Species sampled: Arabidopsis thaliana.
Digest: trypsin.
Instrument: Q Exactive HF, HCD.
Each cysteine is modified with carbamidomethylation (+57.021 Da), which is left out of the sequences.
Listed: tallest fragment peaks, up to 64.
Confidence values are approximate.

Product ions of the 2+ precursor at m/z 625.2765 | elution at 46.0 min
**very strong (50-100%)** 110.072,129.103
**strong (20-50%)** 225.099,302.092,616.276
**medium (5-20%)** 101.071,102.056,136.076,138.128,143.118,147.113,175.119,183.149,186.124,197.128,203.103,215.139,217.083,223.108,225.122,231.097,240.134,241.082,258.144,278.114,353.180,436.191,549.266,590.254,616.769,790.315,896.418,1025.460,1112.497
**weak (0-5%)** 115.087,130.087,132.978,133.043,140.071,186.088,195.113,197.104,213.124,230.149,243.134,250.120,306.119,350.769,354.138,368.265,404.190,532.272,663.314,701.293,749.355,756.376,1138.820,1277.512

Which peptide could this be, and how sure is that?
HSEFAELCEK, probability 99%

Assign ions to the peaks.
y1-H2O 129.103, immonium H 110.072, p-H2O^2 616.276, b2 225.099, y9 1112.497, immonium E 102.056, y8 1025.460, y4 549.266, y2-H2O 258.144, y1 147.113, y3 436.191, p-NH3^2 616.769, y7 896.418, y6 749.355, b6 701.293, b3 354.138, y1-NH3 130.087, immonium C(cam) 133.043, a2 197.104

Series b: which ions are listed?
b2, b3 and b6.

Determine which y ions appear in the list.
y1, y3, y4, y6, y7, y8 and y9.

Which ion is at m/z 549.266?
The peak at m/z 549.266 is y4: the last 4 residues (LCEK), charge 1+.